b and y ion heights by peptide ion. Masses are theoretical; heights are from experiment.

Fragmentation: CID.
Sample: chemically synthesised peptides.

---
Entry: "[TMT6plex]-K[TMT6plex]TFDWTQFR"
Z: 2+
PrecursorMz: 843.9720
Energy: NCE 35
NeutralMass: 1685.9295
data:
  450.246: 1  # y3
  475.789: 9  # b4²⁺
  551.294: 2  # y4
  568.829: 2  # b5²⁺
  587.428: 8  # b1
  619.353: 4  # b6²⁺
  683.382: 12  # b7²⁺
  688.476: 4  # b2
  737.373: 100  # y5
  756.916: 7  # b8²⁺
  852.400: 3  # y6
  950.571: 97  # b4
  999.468: 2  # y7
  1100.516: 10  # y8
  1136.651: 2  # b5
  1237.698: 2  # b6
  1365.757: 2  # b7
  1512.825: 5  # b8

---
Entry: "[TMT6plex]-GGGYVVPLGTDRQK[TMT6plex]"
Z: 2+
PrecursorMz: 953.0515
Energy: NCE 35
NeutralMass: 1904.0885
data:
  344.213: 8  # b2
  376.276: 17  # y1
  504.334: 8  # y2
  564.298: 29  # b4
  572.338: 4  # y8²⁺
  660.435: 46  # y3
  663.366: 62  # b5
  752.938: 8  # y11²⁺
  762.435: 79  # b6
  765.417: 12  # b13²⁺
  775.462: 17  # y4
  781.449: 17  # y12²⁺
  859.488: 8  # b7
  876.510: 25  # y5
  1143.668: 100  # y8
  1242.737: 33  # y9
  1245.668: 38  # b11
  1341.805: 12  # y10
  1401.769: 4  # b12
  1529.827: 8  # b13

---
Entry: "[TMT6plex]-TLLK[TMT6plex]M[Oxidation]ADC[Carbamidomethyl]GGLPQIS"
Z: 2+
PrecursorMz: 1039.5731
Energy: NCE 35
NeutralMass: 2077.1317
data:
  331.218: 1  # b1
  444.245: 29  # y4
  557.329: 4  # y5
  624.375: 10  # b7²⁺
  704.391: 2  # b8²⁺
  732.901: 2  # b9²⁺
  761.384: 24  # y12²⁺
  817.926: 100  # y13²⁺
  831.403: 7  # y8
  866.481: 4  # b12²⁺
  914.644: 9  # b4
  930.510: 97  # b13²⁺
  946.430: 3  # y9
  987.052: 95  # b14²⁺
  1017.467: 3  # y10
  1061.679: 2  # b5
  1132.716: 4  # b6
  1247.743: 21  # b7
  1407.774: 3  # b8
  1464.796: 2  # b9
  1521.760: 6  # y12
  1634.844: 57  # y13

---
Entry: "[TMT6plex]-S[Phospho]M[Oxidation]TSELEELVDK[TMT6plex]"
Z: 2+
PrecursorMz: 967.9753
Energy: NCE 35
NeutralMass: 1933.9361
data:
  376.276: 100  # y1
  397.169: 8  # b1
  491.303: 26  # y2
  537.816: 1  # y7²⁺
  544.204: 4  # b2
  590.371: 20  # y3
  602.337: 4  # y8²⁺
  645.252: 5  # b3
  645.853: 2  # y9²⁺
  696.377: 5  # y10²⁺
  703.455: 25  # y4
  732.284: 3  # b4
  769.895: 6  # y11²⁺
  832.498: 42  # y5
  861.326: 14  # b5
  974.410: 4  # b6
  1074.624: 37  # y7
  1103.453: 13  # b7
  1203.667: 18  # y8
  1232.495: 11  # b8
  1290.699: 17  # y9
  1345.580: 9  # b9
  1391.747: 10  # y10
  1444.648: 15  # b10
  1538.782: 11  # y11
  1559.675: 27  # b11

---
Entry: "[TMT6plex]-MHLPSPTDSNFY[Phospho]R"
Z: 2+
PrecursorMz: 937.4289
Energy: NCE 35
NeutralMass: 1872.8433
data:
  361.211: 21  # b1
  418.149: 1  # y2
  446.749: 1  # b6²⁺
  497.273: 6  # b7²⁺
  498.270: 67  # b2
  565.217: 3  # y3
  583.729: 24  # y9²⁺
  598.303: 1  # b9²⁺
  611.354: 100  # b3
  632.256: 2  # y10²⁺
  655.324: 3  # b10²⁺
  679.260: 4  # y4
  708.406: 9  # b4
  728.858: 5  # b11²⁺
  757.327: 9  # y12²⁺
  766.292: 100  # y5
  795.438: 23  # b5
  850.373: 11  # b12²⁺
  881.319: 12  # y6
  892.491: 4  # b6
  982.367: 4  # y7
  993.539: 4  # b7
  1079.419: 28  # y8
  1108.566: 71  # b8
  1166.451: 31  # y9
  1195.598: 2  # b9
  1263.504: 99  # y10
  1309.641: 5  # b10
  1376.588: 11  # y11
  1456.709: 3  # b11
  1513.647: 10  # y12
  1699.739: 12  # b12

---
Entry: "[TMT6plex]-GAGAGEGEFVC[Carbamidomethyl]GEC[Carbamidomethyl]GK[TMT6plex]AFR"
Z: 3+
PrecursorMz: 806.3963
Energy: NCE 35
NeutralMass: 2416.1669
data:
  287.192: 11  # b1
  322.187: 3  # y2
  358.229: 12  # b2
  375.745: 19  # y4²⁺
  393.224: 8  # y3
  404.256: 7  # y5²⁺
  415.250: 16  # b3
  484.271: 56  # y6²⁺
  486.287: 25  # b4
  543.309: 17  # b5
  548.792: 9  # y7²⁺
  577.303: 20  # y8²⁺
  657.318: 38  # y9²⁺
  672.351: 62  # b6
  706.852: 16  # y10²⁺
  729.373: 28  # b7
  750.482: 7  # y4
  780.387: 76  # y11²⁺
  807.504: 2  # y5
  844.908: 4  # y12²⁺
  858.415: 100  # b8
  873.419: 91  # y13²⁺
  937.940: 8  # y14²⁺
  966.451: 36  # y15²⁺
  967.534: 31  # y6
  1001.969: 10  # y16²⁺
  1005.484: 57  # b9
  1012.982: 19  # b16²⁺
  1030.480: 45  # y17²⁺
  1048.501: 29  # b17²⁺
  1065.999: 24  # y18²⁺
  1096.577: 11  # y7
  1104.552: 34  # b10
  1122.035: 62  # b18²⁺
  1153.599: 29  # y8
  1264.583: 7  # b11
  1313.629: 31  # y9
  1321.604: 3  # b12
  1412.698: 10  # y10
  1450.647: 15  # b13
  1559.766: 6  # y11
  1610.678: 1  # b14

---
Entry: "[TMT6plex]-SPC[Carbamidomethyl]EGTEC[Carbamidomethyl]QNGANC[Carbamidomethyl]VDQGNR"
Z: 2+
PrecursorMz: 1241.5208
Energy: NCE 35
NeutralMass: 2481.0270
data:
  474.242: 100  # y4
  574.286: 7  # b3
  589.269: 18  # y5
  688.337: 25  # y6
  703.328: 58  # b4
  760.350: 12  # b5
  848.368: 14  # y7
  861.397: 11  # b6
  954.882: 4  # y17²⁺
  962.411: 47  # y8
  990.440: 49  # b7
  1033.448: 10  # y9
  1083.423: 94  # y19²⁺
  1090.469: 69  # y10
  1150.471: 36  # b8
  1204.512: 61  # y11
  1278.529: 27  # b9
  1332.571: 9  # y12
  1392.572: 23  # b10
  1449.594: 13  # b11
  1492.602: 54  # y13
  1520.631: 19  # b12
  1621.644: 10  # y14
  1634.674: 14  # b13
  1779.713: 56  # y16
  1794.704: 3  # b14
  1893.773: 9  # b15
  1908.756: 3  # y17

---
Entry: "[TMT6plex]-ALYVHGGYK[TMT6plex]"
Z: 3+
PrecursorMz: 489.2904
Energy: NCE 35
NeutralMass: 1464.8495
data:
  376.276: 15  # y1
  395.724: 37  # y5²⁺
  407.245: 38  # b5²⁺
  414.291: 3  # b2
  435.755: 35  # b6²⁺
  445.258: 3  # y6²⁺
  464.266: 21  # b7²⁺
  539.339: 11  # y2
  545.798: 8  # b8²⁺
  577.355: 21  # b3
  583.332: 2  # y8²⁺
  596.361: 27  # y3
  653.382: 100  # y4
  676.423: 89  # b4
  790.441: 4  # y5
  813.482: 1  # b5

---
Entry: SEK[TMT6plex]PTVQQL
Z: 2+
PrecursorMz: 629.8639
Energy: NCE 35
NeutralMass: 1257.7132
data:
  260.160: 10  # y2
  388.219: 13  # y3
  436.258: 4  # b6²⁺
  487.287: 4  # y4
  500.287: 19  # b7²⁺
  521.827: 26  # y7²⁺
  564.317: 100  # b8²⁺
  574.340: 86  # b3
  586.348: 1  # y8²⁺
  588.335: 1  # y5
  685.388: 71  # y6
  772.440: 8  # b5
  871.509: 66  # b6
  999.567: 49  # b7

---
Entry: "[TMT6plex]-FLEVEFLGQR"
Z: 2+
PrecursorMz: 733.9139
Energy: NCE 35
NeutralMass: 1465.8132
data:
  303.178: 2  # y2
  360.199: 8  # y3
  375.201: 10  # y6²⁺
  377.239: 49  # b1
  473.283: 15  # y4
  489.256: 4  # y8²⁺
  490.323: 29  # b2
  619.365: 77  # b3
  620.352: 99  # y5
  718.434: 35  # b4
  749.394: 21  # y6
  847.476: 99  # b5
  848.462: 100  # y7
  977.505: 51  # y8
  994.545: 57  # b6
  1090.589: 67  # y9
  1107.629: 38  # b7
  1164.650: 14  # b8
  1292.709: 16  # b9

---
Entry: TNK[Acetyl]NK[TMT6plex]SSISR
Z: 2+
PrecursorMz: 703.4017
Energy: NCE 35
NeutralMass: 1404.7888
data:
  216.098: 3  # b2
  262.151: 13  # y2
  375.235: 27  # y3
  386.203: 7  # b3
  429.256: 8  # b5²⁺
  453.782: 16  # y6²⁺
  462.267: 13  # y4
  500.246: 38  # b4
  510.804: 23  # y7²⁺
  516.288: 55  # b7²⁺
  549.299: 63  # y5
  572.830: 34  # b8²⁺
  595.856: 100  # y8²⁺
  616.346: 29  # b9²⁺
  652.878: 75  # y9²⁺
  857.504: 52  # b5
  906.557: 26  # y6
  944.536: 27  # b6
  1020.600: 29  # y7
  1031.568: 18  # b7
  1144.652: 22  # b8
  1190.705: 16  # y8
  1231.684: 56  # b9

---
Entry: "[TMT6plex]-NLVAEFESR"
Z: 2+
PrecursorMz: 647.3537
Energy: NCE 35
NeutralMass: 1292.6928
data:
  262.151: 88  # y2
  344.213: 39  # b1
  391.194: 2  # y3
  457.297: 43  # b2
  538.262: 61  # y4
  556.366: 58  # b3
  627.403: 35  # b4
  667.305: 7  # y5
  738.342: 37  # y6
  756.445: 97  # b5
  837.410: 37  # y7
  903.514: 31  # b6
  950.494: 24  # y8
  1032.556: 100  # b7
  1119.588: 12  # b8

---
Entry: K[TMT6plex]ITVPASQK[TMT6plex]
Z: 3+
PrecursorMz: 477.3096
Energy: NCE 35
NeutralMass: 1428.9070
data:
  252.671: 1  # y2²⁺
  296.187: 4  # y3²⁺
  336.236: 8  # b4²⁺
  376.276: 21  # y1
  380.232: 100  # y5²⁺
  384.763: 5  # b5²⁺
  420.281: 11  # b6²⁺
  429.766: 8  # y6²⁺
  463.797: 15  # b7²⁺
  504.334: 8  # y2
  527.827: 12  # b8²⁺
  572.397: 5  # b3
  591.366: 8  # y3
  662.403: 3  # y4
  671.465: 59  # b4
  759.456: 14  # y5
  839.555: 2  # b6

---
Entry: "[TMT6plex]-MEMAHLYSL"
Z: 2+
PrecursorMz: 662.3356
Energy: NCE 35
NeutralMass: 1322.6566
data:
  219.134: 1  # y2
  382.197: 3  # y3
  415.199: 95  # b5²⁺
  471.741: 100  # b6²⁺
  490.253: 3  # b2
  495.281: 2  # y4
  553.272: 94  # b7²⁺
  596.788: 46  # b8²⁺
  621.294: 4  # b3
  632.340: 4  # y5
  692.331: 25  # b4
  829.390: 24  # b5
  834.418: 1  # y7
  942.474: 16  # b6